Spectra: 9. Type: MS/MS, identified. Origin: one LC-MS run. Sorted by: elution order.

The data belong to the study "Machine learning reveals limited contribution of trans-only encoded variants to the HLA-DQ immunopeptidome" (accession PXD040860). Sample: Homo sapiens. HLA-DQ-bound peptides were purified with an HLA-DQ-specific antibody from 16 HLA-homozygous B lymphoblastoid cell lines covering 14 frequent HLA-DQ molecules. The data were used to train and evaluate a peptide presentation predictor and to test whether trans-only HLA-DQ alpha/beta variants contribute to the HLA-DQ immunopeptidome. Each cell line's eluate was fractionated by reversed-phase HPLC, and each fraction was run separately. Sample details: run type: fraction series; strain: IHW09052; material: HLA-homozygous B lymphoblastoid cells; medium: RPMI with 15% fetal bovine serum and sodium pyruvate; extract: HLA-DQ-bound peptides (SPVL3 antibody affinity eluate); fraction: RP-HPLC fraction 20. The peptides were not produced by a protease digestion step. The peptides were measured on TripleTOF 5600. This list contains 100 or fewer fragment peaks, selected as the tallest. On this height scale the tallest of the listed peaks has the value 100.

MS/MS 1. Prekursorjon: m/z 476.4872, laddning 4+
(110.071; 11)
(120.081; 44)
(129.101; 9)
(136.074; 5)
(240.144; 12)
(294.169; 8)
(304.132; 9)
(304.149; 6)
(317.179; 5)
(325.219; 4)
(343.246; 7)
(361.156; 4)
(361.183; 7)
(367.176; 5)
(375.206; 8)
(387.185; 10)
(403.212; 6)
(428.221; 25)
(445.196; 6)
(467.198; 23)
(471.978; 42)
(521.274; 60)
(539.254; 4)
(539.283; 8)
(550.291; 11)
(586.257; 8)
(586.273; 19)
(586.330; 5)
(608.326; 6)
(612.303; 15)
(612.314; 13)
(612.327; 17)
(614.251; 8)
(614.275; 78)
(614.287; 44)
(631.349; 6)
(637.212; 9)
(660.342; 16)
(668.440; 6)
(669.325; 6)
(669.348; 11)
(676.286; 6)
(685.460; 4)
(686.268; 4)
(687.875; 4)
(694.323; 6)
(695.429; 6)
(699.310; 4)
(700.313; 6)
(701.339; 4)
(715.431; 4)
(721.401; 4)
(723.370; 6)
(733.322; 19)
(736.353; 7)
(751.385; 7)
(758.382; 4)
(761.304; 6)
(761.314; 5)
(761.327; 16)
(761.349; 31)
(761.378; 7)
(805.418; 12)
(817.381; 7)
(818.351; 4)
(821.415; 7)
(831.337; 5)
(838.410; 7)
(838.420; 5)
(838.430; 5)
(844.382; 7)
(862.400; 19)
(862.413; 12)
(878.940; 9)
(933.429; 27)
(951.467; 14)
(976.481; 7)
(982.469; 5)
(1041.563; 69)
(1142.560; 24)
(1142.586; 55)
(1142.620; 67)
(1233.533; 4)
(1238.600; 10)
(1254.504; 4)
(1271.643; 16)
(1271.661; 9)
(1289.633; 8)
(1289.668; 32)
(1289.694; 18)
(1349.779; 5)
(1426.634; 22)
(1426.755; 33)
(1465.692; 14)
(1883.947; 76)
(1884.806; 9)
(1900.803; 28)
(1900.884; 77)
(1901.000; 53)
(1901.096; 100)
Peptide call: M(ox)RYFFTSVSRPGRGEP [90%]
Peak annotations:
immonium F 120.081
immonium Y 136.074
b2 304.149
b3-CH4SO 403.212
y8^2 428.221
b3 467.198
prec-H2O^4 471.978
y10^2 521.274
y6 612.314
b4 614.275
b12^2 723.370
y7-NH3 751.385
b5 761.349
b14-NH3^2 821.415
y8-NH3 838.420
b6-H2O 844.382
b6 862.400
y10 1041.563
y11 1142.586
y12-H2O 1271.643
y12 1289.668

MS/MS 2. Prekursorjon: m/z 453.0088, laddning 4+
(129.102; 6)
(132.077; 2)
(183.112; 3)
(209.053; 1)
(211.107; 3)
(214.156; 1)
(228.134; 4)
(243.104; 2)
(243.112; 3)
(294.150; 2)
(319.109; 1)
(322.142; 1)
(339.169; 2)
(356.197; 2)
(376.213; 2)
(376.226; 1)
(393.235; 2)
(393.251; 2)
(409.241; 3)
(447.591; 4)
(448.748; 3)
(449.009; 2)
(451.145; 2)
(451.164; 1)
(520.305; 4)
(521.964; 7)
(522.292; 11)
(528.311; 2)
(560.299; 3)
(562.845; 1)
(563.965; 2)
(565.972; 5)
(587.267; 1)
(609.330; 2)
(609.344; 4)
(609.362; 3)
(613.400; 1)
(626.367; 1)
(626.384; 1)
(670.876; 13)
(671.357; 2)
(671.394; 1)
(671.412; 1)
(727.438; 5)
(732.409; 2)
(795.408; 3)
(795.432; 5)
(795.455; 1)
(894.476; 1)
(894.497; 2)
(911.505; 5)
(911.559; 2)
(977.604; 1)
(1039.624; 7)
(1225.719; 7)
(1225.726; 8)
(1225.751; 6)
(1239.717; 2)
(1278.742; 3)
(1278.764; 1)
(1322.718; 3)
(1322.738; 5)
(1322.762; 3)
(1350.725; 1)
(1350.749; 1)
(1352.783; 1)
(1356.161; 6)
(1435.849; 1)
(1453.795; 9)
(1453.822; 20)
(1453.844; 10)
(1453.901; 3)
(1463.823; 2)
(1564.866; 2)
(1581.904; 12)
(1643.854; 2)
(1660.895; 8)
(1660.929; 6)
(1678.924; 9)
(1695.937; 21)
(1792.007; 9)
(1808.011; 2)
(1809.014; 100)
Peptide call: LNQIDSVKVWPRRPT [99%]
Peak annotations:
b2-NH3 211.107
b2 228.134
b3-NH3 339.169
b3 356.197
y10^3 409.241
y11^3 447.591
prec-NH3^4 448.748
y8^2 520.305
y14^3 565.972
y5-NH3 609.344
y5 626.367
y11^2 670.876
y6-NH3 795.432
y7-NH3 894.497
y7 911.505
y8 1039.624
y10 1225.719
y11-H2O 1322.738
y12 1453.822
y13-NH3 1564.866
y13 1581.904
y14-NH3 1678.924
y14 1695.937
prec 1809.014

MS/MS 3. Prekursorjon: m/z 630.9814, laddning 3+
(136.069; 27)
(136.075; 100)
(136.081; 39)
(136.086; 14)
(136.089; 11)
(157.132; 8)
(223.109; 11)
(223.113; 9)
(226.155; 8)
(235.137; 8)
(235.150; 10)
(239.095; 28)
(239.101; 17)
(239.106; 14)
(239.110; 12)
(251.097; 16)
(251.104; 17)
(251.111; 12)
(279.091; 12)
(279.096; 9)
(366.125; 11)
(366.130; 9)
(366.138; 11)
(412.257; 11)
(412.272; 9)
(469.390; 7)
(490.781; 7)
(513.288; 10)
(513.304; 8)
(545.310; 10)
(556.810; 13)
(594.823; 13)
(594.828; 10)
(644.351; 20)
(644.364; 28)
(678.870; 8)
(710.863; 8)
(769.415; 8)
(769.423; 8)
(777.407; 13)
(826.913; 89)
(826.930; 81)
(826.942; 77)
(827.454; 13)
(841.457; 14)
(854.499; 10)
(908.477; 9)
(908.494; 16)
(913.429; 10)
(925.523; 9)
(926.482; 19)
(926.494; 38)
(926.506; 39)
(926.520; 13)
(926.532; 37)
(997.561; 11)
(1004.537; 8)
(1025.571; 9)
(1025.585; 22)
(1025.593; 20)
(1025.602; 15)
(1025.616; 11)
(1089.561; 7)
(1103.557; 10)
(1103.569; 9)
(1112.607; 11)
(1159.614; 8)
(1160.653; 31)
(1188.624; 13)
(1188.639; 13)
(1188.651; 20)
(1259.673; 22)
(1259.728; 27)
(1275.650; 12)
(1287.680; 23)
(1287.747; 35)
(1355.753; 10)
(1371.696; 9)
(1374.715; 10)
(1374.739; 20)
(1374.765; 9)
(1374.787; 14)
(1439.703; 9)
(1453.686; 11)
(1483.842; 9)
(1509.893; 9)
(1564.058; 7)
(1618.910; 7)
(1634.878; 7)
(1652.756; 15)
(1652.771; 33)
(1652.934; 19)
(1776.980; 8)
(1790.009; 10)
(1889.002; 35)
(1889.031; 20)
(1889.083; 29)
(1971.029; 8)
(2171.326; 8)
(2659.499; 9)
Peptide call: ALARPKSSDVYVSYDYG [99%]
Peak annotations:
immonium Y 136.075
a2 157.132
y2 239.101
internal SYD 366.130
b4 412.272
b10^2 513.288
b11^2 594.823
b12^2 644.351
b13-H2O^2 678.870
b14^2 769.415
b15^2 826.913
b9-H2O 908.494
b9 926.506
b10 1025.571
b11 1188.639
b12 1287.680
b13 1374.739

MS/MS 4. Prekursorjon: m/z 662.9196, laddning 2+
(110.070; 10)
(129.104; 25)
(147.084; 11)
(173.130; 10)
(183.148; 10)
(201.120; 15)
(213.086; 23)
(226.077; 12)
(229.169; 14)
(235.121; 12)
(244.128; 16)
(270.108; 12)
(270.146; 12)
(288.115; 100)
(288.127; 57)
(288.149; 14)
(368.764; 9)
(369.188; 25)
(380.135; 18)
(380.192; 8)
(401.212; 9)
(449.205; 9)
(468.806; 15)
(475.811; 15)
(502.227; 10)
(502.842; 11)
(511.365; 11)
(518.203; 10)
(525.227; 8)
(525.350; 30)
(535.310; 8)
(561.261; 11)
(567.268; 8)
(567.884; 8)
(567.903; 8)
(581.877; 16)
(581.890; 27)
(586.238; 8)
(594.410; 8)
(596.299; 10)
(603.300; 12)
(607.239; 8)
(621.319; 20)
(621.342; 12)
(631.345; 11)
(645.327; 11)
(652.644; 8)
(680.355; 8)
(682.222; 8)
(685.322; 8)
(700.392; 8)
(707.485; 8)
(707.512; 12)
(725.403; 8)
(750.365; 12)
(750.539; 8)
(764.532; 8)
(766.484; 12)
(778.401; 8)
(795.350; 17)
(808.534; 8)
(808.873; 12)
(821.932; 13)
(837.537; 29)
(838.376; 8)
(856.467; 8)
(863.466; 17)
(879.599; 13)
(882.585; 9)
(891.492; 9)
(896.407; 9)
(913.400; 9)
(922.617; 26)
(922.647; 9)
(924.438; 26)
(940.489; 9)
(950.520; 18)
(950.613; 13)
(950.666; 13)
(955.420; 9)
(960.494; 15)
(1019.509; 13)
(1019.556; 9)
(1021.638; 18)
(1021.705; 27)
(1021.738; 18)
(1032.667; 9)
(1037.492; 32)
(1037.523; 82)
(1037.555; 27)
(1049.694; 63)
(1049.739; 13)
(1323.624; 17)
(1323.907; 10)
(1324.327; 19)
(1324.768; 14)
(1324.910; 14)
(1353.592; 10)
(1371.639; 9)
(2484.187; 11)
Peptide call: LPRKVITAAVIGS [90%]
Peak annotations:
a2 183.148
b9^2 475.811
b10^2 525.350
b11^2 581.890
b5 594.410
b6 707.485
b7 808.534
a9 922.617
b9 950.613
b10-NH3 1032.667
b10 1049.694

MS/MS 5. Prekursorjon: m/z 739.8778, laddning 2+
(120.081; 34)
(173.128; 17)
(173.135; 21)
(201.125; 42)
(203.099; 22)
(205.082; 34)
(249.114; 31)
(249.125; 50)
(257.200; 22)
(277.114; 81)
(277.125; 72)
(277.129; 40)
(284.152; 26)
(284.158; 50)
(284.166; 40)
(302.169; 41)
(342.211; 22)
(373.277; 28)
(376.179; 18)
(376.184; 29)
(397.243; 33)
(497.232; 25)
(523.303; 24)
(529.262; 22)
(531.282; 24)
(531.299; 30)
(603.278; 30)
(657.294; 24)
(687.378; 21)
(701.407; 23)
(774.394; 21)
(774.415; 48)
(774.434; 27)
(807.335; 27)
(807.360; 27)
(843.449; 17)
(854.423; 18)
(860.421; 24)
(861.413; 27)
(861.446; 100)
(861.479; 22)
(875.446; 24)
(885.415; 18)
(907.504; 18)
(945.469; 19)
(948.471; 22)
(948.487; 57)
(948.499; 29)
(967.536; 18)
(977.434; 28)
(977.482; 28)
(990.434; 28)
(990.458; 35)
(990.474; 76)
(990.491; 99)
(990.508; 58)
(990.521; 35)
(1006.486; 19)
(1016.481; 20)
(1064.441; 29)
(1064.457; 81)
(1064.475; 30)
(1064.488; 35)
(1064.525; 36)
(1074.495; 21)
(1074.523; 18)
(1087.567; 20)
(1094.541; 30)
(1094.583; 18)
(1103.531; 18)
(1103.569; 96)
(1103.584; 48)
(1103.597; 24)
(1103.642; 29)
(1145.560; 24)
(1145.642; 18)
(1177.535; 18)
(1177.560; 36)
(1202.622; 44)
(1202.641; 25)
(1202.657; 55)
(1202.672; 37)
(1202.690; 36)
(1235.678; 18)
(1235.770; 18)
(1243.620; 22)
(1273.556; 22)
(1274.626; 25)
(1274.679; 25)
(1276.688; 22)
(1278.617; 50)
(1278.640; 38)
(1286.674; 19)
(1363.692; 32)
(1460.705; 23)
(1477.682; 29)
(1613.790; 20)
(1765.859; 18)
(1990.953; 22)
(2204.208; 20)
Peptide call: FEVLESSRPGTTVG [99%]
Peak annotations:
immonium F 120.081
a2 249.125
b2 277.114
b3 376.184
y6 531.282
y7 687.378
y8 774.415
y9 861.446
b8 948.471
y10 990.491
y11 1103.569
y12 1202.641

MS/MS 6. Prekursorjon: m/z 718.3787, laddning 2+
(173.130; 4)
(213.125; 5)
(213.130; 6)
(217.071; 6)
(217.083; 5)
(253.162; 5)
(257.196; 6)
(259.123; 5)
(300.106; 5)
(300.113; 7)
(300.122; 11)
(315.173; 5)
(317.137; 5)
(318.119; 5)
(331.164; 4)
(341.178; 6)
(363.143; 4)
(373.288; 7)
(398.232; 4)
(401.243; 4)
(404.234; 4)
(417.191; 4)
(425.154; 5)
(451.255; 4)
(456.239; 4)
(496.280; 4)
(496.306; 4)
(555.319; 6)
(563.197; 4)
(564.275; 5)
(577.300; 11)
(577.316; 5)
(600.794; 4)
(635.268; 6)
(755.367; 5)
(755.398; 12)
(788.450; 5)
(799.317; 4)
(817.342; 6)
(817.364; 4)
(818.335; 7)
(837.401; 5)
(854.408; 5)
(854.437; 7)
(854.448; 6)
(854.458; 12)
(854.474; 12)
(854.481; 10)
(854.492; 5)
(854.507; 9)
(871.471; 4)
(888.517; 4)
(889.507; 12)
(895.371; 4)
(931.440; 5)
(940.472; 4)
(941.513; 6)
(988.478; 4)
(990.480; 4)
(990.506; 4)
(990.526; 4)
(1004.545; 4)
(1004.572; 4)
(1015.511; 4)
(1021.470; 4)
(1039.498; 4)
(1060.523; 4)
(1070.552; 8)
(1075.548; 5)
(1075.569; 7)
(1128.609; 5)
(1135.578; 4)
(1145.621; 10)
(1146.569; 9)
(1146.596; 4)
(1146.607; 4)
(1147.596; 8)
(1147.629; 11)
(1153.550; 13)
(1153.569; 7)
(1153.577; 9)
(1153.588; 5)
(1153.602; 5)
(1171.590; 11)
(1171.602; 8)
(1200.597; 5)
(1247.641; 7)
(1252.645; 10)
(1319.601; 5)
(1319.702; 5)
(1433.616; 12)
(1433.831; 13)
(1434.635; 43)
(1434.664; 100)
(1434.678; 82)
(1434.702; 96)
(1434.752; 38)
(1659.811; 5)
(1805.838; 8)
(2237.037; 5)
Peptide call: NGKPVTTGVSETVF [90%]
Peak annotations:
b7-NH3^2 341.178
b5 496.280
y5-H2O 564.275
b12-H2O^2 577.300
b8 755.398
b9 854.474
y9 940.472
b10 941.513
b11 1070.552
b12-H2O 1153.588
b12 1171.590
y12-NH3 1247.641
b13-H2O 1252.645

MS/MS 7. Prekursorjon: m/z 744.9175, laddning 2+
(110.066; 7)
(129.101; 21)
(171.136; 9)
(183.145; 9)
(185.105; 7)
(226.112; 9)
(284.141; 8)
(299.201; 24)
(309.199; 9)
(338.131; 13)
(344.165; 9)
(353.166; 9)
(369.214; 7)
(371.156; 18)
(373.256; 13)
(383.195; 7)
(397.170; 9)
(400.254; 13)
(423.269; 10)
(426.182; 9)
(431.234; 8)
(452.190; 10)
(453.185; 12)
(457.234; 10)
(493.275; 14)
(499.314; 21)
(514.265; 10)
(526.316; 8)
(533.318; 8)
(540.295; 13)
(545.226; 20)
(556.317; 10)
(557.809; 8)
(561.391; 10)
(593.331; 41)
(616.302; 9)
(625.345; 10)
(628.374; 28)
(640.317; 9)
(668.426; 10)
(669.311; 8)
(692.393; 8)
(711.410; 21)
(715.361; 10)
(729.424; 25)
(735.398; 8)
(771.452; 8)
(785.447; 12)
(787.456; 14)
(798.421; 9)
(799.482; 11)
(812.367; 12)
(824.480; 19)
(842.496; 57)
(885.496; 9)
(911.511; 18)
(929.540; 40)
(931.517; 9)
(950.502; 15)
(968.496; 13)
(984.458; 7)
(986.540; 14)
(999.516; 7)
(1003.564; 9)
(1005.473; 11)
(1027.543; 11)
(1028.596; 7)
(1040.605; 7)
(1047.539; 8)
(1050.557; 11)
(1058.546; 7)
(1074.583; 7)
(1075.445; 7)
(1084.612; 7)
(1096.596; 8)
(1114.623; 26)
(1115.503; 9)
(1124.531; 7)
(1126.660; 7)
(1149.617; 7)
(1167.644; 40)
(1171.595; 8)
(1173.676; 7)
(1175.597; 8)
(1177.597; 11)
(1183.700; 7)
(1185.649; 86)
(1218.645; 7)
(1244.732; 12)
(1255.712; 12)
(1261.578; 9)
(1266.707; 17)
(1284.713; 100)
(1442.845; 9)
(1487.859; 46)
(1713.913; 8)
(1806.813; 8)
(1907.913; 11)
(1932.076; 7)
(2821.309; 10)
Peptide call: KAVTVETLSGQAVVS [99%]
Peak annotations:
b4 400.254
b5 499.314
b11^2 557.809
b12^2 593.331
b6 628.374
b14^2 692.393
b7-H2O 711.410
b7 729.424
b8-H2O 824.480
b8 842.496
b9-H2O 911.511
b9 929.540
b10 986.540
b11-H2O 1096.596
b11 1114.623
b12-H2O 1167.644
b12 1185.649
b13-H2O 1266.707
b13 1284.713

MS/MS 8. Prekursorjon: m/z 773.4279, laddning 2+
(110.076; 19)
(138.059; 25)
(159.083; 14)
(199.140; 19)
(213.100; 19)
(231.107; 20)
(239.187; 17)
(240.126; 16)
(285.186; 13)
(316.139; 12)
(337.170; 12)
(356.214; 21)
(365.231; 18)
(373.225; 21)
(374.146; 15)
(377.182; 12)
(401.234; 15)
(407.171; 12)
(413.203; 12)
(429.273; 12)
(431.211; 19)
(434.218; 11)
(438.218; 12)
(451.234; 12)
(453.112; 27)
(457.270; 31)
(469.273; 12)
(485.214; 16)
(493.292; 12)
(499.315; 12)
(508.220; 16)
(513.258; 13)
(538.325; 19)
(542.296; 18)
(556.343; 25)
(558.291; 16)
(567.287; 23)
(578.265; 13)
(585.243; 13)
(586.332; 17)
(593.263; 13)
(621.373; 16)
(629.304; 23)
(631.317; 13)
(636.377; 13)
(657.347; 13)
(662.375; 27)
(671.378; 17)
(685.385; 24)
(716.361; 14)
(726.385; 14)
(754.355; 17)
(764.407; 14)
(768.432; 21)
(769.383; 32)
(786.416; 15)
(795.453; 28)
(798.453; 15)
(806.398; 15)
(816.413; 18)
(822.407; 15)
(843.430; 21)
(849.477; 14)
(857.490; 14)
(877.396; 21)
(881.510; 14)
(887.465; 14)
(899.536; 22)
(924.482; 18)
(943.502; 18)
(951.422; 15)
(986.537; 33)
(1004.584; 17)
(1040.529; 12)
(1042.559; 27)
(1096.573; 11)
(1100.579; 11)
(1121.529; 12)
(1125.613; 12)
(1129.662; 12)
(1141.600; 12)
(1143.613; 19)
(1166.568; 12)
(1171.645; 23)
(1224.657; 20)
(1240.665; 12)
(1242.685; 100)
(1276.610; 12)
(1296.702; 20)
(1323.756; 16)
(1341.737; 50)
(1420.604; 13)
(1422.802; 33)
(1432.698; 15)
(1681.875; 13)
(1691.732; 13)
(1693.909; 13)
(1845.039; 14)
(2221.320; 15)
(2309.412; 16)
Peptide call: GKAVTVETLSGQAVVS [99%]
Peak annotations:
internal TVET 431.211
b5 457.270
b6-H2O 538.325
y6-H2O 542.296
b6 556.343
b14-H2O^2 662.375
b14^2 671.378
b7 685.385
b8-H2O 768.432
b9-H2O 881.510
b9 899.536
b10 986.537
b12 1171.645
b13-H2O 1224.657
b13 1242.685
b14 1341.737
b15-H2O 1422.802

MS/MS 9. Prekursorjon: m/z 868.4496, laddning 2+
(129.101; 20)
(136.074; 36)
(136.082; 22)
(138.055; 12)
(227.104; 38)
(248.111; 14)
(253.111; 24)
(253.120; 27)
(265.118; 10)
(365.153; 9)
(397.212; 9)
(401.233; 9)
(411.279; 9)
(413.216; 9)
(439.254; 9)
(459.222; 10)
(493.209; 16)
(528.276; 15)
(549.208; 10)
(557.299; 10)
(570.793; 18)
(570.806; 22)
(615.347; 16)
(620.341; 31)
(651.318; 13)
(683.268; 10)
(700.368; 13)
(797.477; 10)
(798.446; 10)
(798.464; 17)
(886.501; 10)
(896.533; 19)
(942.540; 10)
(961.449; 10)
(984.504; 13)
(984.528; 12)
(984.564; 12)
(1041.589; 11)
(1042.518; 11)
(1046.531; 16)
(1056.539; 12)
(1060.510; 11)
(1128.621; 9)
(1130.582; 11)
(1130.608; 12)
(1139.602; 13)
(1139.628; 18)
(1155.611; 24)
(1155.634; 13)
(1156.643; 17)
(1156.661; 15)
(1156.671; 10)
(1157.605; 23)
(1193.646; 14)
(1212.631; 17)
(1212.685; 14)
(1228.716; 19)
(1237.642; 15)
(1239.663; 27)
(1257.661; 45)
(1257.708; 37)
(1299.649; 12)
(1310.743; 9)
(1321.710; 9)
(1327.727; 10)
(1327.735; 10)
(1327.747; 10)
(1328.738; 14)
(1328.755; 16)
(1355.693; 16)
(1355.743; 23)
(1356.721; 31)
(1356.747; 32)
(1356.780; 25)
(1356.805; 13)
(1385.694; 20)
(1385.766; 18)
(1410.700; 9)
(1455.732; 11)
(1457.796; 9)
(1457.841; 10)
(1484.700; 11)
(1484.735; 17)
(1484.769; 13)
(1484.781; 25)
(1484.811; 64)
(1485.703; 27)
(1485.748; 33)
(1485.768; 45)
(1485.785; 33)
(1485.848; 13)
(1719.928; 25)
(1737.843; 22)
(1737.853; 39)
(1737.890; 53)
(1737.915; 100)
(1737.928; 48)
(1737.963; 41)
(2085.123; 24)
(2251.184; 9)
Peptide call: VPEITRTVSGNTVEYA [90%]
Peak annotations:
immonium Y 136.074
y2 253.120
b4 439.254
b8 896.533
b12-H2O 1237.642
y13 1410.700